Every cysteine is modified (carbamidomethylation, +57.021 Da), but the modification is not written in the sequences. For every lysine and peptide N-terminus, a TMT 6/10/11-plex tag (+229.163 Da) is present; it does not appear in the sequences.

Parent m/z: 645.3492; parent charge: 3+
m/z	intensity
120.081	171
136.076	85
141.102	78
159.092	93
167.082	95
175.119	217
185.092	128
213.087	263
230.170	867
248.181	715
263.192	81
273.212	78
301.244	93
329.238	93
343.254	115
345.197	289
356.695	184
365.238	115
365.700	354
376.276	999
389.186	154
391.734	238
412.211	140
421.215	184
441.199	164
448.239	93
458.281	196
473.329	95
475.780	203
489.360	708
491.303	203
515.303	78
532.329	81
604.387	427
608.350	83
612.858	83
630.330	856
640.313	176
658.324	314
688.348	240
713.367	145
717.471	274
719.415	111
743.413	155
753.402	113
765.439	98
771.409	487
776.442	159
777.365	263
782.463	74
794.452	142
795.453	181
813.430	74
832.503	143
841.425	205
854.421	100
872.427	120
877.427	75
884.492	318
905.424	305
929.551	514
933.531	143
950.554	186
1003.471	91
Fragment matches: 376.276 [y1], 491.303 [y2], 604.387 [y3], 719.415 [y4], 832.503 [y5], 688.348 [b4], 872.427 [b6], 1003.471 [b7], 854.421 [b6-18], 230.170 [cleaved tag]
Candidates, best first:
1. EQSNPSMVLDIDK	98%
Modified residues: only the fixed ones; Monoisotopic mass: 1933.0232 Da; Intensity explained: 23%; Species: Homo sapiens; Residues the ladder does not order: E1-N4, P5-S6
Likely also present: VEGDM(ox)QVPDLDIK, 3+, precursor 645.02. Ions: 458.281 [b2], 489.360 [y2], 515.303 [b3], 630.330 [b4], 717.471 [y4], 777.365 [b5], 905.424 [b6], 929.551 [y6]

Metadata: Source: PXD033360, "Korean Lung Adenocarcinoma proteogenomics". Species of origin: Homo sapiens. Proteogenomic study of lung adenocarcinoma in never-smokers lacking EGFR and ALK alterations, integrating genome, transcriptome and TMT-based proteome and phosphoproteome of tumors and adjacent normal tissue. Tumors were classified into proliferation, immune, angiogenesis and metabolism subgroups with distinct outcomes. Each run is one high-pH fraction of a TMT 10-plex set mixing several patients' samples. Sample details: material: lung tissue; clinical group: never-smoker lung adenocarcinoma without EGFR or ALK alteration; extract: tryptic peptides, high-pH reversed-phase fraction, global proteome; fraction: 4. Protease used: trypsin. Recorded with HCD fragmentation (instrument: Q Exactive).